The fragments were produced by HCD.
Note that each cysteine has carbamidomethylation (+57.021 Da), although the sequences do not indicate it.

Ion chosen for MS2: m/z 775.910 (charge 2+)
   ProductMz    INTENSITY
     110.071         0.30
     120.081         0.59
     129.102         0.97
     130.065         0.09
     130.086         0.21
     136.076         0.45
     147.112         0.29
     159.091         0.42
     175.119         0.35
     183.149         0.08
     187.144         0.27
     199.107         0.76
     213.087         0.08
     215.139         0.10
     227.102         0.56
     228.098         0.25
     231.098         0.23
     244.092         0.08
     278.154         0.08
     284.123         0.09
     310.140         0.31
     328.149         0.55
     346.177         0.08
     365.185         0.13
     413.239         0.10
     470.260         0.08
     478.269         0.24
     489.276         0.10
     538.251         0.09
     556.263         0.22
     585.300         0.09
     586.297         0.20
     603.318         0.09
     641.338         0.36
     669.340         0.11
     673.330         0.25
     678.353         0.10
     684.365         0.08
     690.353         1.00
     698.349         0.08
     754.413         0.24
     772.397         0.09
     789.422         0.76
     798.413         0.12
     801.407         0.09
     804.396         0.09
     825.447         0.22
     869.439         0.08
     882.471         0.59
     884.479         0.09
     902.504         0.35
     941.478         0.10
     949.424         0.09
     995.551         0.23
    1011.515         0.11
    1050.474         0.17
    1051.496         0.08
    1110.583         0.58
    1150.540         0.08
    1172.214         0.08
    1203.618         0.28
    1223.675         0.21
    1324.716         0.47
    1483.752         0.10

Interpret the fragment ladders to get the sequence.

The precursor, m/z 775.910 with charge state 2+, has neutral mass 1549.805 Da.

y series from the C-terminal end, starting value H2O + H+ (19.018):
y1 147.112: +128.094 = K
y2 278.154: +131.042 = M
y3 365.185: +87.031 = S
y4 478.269: +113.084 = L/I
y5 641.338: +163.069 = Y
y6 754.413: +113.075 = L/I
y7 825.447: +71.034 = A
y8 882.471: +57.024 = G
y9 995.551: +113.080 = L/I
y10 1110.583: +115.032 = D
y11 1223.675: +113.092 = L/I
y12 1324.716: +101.041 = T
Taking the last y ion from MH+ leaves 226.10 = tentatively E + P, order unknown

b ions: N-terminus first, starting mass one proton (1.007):
b2 227.102: +226.095 = tentatively E + P, order unknown
b3 328.149: +101.047 = T
b5 556.263: +228.114 = tentatively D + L/I, or E + V, order unknown
b6 669.340: +113.077 = L/I

What the steps support is [226.095]TLDLGALYLSMK; they leave the rest open. Any L could be I.

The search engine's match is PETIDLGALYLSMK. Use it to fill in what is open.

The gap of 226.095 is PE, calculated 226.095.
Its calculated mass is 1549.806 Da, and the precursor gives 1549.805.

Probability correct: 0.99
Identified fragments: 147.112 is y(1) | 278.154 is y(2) | 365.185 is y(3) | 478.269 is y(4) | 641.338 is y(5) | 754.413 is y(6) | 825.447 is y(7) | 882.471 is y(8) | 995.551 is y(9) | 1110.583 is y(10) | 1223.675 is y(11) | 1324.716 is y(12) | 227.102 is b(2) | 328.149 is b(3) | 556.263 is b(5) | 669.340 is b(6) | 129.102 is y(1)-H2O | 130.086 is y(1)-NH3 | 489.276 is y(9)-H2O++ | 310.140 is b(3)-H2O | 538.251 is b(5)-H2O | 199.107 is a(2) | 187.144 is internal TI-CO | 213.087 is internal ET-H2O | 215.139 is internal TI | 231.098 is internal ET | 136.076 is imm Y